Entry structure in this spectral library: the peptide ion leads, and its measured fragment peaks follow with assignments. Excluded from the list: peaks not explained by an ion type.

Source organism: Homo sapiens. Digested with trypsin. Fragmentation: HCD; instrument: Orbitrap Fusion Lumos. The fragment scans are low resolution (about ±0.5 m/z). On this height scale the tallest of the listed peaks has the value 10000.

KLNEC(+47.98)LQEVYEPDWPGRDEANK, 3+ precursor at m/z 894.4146
159.05[1747] "immonium W"
242.16[1499] "b2"
244.08[1278] "y2-NH3"
261.12[1525] "y2"
339.21[1582] "b3-NH3"
356.23[1509] "b3"
485.24[2450] "b4"
536.76[3169] "y9++"
636.23[3267] "b5"
637.20[1300] "b5 iso1"
642.96[10000] "y11++"
721.36[1475] "a6"
749.31[2439] "b6"
789.09[3721] "y13++"
838.64[2947] "y14++"
868.30[1276] "y8-H2O"
869.37[1702] "y8-NH3"
886.44[7974] "y8"
887.39[3125] "y8 iso1"
903.09[3250] "y15++"
967.08[3584] "y16++"
1006.35[2297] "b8"
1007.39[1147] "b8 iso1"
1023.62[1771] "y17++"
1072.48[5659] "y9"
1073.46[3489] "y9 iso1"
1187.55[1284] "y10"
1284.55[9629] "y11"
1285.55[8003] "y11 iso1"
1413.60[1997] "y12"
1576.64[1888] "y13"
1577.58[1782] "y13 iso1"
Certainty: 90%